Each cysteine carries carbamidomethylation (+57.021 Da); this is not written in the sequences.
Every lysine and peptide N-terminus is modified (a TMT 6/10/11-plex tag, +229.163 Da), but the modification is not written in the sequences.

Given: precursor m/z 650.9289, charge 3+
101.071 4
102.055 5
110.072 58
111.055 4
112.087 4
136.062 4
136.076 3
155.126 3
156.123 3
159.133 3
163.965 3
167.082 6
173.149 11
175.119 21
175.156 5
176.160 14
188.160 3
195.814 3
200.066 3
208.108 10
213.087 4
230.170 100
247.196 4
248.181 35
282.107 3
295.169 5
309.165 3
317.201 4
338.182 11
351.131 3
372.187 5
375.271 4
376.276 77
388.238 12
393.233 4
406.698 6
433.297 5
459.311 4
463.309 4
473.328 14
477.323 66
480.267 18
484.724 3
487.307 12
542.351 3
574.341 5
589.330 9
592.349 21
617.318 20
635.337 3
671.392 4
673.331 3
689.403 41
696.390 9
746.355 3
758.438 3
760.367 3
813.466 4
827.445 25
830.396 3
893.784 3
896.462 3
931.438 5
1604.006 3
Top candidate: YSHS[Phospho]GSS[Phospho]S[Phospho]PDTK (very likely); else YSHS[Phospho]GS[Phospho]SS[Phospho]PDTK (long shot)
Formula: C67[13C]8H120N17[15N]2O35P3
Monoisotopic mass: 1949.7616 Da
Mass error: +1.7 ppm
From protein: Serine/arginine repetitive matrix protein 2 (SRRM2, Q9UQ35)
Position in protein: 967-978
Organism: Homo sapiens
Order not shown by the fragments: S4-S8
Matched peaks (first sequence):
110.072 → Imm-H
136.076 → Imm-Y
213.087 → int. PD
230.170 → cleaved tag
309.165 → b3++
372.187 → b5-H3PO4++
376.276 → y1
393.233 → b1
459.311 → y2-H2O
477.323 → y2
480.267 → b2
574.341 → y3-H2O
589.330 → a3
592.349 → y3
617.318 → b3
671.392 → y4-H2O
689.403 → y4
830.396 → b6-H3PO4

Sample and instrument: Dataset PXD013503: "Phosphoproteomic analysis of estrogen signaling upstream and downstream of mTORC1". Organism: Homo sapiens. MS used: Q Exactive.